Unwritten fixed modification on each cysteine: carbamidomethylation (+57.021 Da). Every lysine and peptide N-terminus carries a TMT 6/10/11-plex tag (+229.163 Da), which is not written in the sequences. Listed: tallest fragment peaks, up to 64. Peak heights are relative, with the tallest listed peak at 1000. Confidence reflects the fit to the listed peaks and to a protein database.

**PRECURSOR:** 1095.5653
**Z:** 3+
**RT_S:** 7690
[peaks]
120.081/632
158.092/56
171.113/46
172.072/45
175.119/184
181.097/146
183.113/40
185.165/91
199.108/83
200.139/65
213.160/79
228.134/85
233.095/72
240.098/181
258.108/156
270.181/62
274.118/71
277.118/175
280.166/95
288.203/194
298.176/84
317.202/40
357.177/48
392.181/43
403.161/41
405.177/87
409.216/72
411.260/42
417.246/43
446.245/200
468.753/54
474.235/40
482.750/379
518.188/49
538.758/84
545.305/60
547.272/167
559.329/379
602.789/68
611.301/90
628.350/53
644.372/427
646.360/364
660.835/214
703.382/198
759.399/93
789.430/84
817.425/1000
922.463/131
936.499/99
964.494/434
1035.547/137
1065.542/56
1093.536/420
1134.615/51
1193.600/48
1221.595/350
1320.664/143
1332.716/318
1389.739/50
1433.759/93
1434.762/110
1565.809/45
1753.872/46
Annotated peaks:
imm F	120.081
y1-NH3+	158.092
int. TP-CO	171.113
int. GN	172.072
y1+	175.119
int. TP-H2O	181.097
int. VI-CO	185.165
int. TP	199.108
int. QV-CO	200.139
int. VI	213.160
int. QV	228.134
int. MT	233.095
int. EQ-H2O	240.098
int. EQ	258.108
int. IVG	270.181
int. FE	277.118
int. PTV-H2O	280.166
y2+	288.203
int. PTV	298.176
b1+	317.202
int. EQV	357.177
int. LYD	392.181
int. FEQ	405.177
int. PTVL	411.260
y3+	417.246
b2+	446.245
y4+	545.305
b3+	559.329
b4-H2O+	628.350
y5+	644.372
b4+	646.360
b5+	703.382
y6+	759.399
a6+	789.430
b6+	817.425
y7+	922.463
a7+	936.499
b7+	964.494
y8+	1035.547
a8+	1065.542
b8+	1093.536
y9+	1134.615
a9+	1193.600
b9+	1221.595
b10+	1320.664
y11+	1332.716
b11+	1433.759
b11+ iso1	1434.762
Hits:
1. SELSGNFEQVIVGMMTPTVLYDVQELR | 0.99
Precursor error: +2.1 ppm
Share of listed intensity explained: 84%
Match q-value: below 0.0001
Species: Homo sapiens
Measured neutral mass: 3283.674 Da

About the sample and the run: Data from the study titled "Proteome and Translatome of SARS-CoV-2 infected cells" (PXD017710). Source species: Homo sapiens. The proteins were cleaved with trypsin. Instrument: Q Exactive HF, HCD.